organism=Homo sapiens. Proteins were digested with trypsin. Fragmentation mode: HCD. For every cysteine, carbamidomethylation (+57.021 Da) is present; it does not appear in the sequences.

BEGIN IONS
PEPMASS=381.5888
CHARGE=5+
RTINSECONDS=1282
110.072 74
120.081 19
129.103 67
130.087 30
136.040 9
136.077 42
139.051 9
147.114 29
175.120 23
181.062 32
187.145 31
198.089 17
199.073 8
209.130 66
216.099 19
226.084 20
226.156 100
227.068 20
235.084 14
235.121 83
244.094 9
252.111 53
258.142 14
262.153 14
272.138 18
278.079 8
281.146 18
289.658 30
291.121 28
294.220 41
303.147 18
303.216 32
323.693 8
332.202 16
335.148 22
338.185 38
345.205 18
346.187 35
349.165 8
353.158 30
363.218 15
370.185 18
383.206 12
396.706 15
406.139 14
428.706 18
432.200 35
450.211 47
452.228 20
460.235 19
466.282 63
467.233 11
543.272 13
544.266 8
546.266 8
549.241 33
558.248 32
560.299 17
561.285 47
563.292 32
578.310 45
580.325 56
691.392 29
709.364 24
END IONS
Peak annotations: 110.072 (imm H), 129.103 (y1-H2O), 130.087 (y1-NH3), 136.077 (imm Y), 147.114 (y1), 198.089 (internal NT-H2O), 209.130 (b2-NH3), 216.099 (internal NT), 226.156 (b2), 235.121 (internal PH), 244.094 (internal QD), 252.111 (internal HN), 281.146 (b5-NH3++), 289.658 (b5++), 303.216 (y2), 335.148 (internal HNT-H2O), 345.205 (b3-H2O), 346.187 (b3-NH3), 349.165 (internal PHN), 353.158 (internal HNT), 363.218 (b3), 396.706 (y6-CH4SO++), 428.706 (y6++), 450.211 (internal PHNT), 460.235 (b4-NH3), 466.282 (y3), 560.299 (b5-H2O), 561.285 (b5-NH3), 563.292 (y4-NH3), 578.310 (b5), 580.325 (y4), 691.392 (b6), 709.364 (y5)
Assignment: KPHNTIQDNM[Oxidation]ENYRK
ID confidence: firm
Mods: oxidation on M10
Theoretical neutral mass: 1902.9006 Da
Mass error: +3.7 ppm
Explained intensity: 67%
Measured neutral mass: 1902.908 Da